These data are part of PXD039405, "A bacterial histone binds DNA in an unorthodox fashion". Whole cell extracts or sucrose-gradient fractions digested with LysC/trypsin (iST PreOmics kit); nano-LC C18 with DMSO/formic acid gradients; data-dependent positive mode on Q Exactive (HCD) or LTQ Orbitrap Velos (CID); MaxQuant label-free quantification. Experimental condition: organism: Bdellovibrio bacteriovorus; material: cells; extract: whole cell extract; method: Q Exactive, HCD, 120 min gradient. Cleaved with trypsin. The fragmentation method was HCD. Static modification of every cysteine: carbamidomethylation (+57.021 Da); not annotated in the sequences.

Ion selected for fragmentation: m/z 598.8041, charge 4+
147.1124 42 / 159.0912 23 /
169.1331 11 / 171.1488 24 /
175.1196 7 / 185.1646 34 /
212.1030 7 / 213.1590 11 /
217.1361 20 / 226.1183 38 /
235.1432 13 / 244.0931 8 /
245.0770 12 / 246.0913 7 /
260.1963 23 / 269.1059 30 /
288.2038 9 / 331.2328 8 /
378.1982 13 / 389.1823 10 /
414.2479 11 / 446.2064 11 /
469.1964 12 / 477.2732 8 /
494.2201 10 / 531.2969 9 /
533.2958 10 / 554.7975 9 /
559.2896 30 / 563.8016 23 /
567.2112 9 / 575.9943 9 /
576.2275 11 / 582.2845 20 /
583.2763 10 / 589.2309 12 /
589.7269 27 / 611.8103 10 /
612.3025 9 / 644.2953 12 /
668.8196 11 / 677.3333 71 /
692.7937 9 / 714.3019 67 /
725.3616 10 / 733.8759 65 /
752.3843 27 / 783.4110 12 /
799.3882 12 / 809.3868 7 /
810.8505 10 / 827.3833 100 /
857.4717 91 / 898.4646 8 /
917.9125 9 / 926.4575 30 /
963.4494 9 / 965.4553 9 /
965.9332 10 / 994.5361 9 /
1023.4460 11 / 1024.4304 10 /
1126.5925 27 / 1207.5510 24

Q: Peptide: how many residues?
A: 21 residues in total.

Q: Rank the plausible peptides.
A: MHPQYGLVIMNNHPNISDAIK
Match confidence: 99%

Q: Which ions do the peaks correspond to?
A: 147.1124 y1+; 185.1646 int(LV-CO); 212.1030 int(PN); 213.1590 int(LV); 226.1183 int(PQ); 246.0913 int(MN); 260.1963 y2+; 269.1059 b2+; 331.2328 y3+; 389.1823 int(PQY); 446.2064 int(PQYG); 494.2201 b4+; 533.2958 y5+; 554.7975 y10++; 559.2896 int(PQYGL); 611.8103 y11++; 668.8196 y12-NH3++; 677.3333 y12++; 714.3019 b6+; 725.3616 y13-NH3++; 733.8759 y13++; 783.4110 y14++; 799.3882 a7+; 809.3868 b7-H2O+; 827.3833 b7+; 857.4717 y8+; 898.4646 a8+; 926.4575 b8+; 965.4553 b17-NH3++; 994.5361 y9+

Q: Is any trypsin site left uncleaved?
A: Zero missed sites.

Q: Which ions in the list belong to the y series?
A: y1, y2, y3, y5, y8, y9, y10, y11, y12, y13 and y14.

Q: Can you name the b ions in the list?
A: b2, b4, b6, b7 and b8.

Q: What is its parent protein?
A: HD family phosphohydrolase (B9G79_07580, A0A1Z3N7M0, Bdellovibrio bacteriovorus), residues 209 to 229.